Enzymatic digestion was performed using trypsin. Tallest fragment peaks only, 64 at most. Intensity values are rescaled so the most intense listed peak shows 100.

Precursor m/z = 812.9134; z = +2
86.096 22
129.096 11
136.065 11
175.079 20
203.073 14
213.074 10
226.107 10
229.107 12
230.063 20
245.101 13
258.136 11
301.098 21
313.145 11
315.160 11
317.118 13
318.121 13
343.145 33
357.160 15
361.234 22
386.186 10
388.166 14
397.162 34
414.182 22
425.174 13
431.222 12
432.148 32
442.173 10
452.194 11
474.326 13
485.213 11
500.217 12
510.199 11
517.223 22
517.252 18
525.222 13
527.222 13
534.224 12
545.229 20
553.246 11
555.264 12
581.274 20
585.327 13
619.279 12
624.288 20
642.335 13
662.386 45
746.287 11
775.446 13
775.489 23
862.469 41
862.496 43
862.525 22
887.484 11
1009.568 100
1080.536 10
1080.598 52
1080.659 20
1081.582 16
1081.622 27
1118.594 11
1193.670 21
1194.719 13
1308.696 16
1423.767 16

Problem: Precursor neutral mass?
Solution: 1623.812 Da = 2 × (m/z − 1.00728).

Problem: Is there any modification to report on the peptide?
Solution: The answer is no.

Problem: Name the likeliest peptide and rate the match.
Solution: MANDLALSFGMLTLK (very strong)

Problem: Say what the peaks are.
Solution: 361.234 -> y_3, 474.326 -> y_4, 662.386 -> y_6, 1009.568 -> y_9, 1080.598 -> y_10, 1193.670 -> y_11, 1308.696 -> y_12, 317.118 -> b_3, 432.148 -> b_4, 545.229 -> b_5, 527.222 -> b_5-18, 86.096 -> Imm-L/I

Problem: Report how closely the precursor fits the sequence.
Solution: The deviation from the calculated m/z of 812.9255 is -14.9 ppm.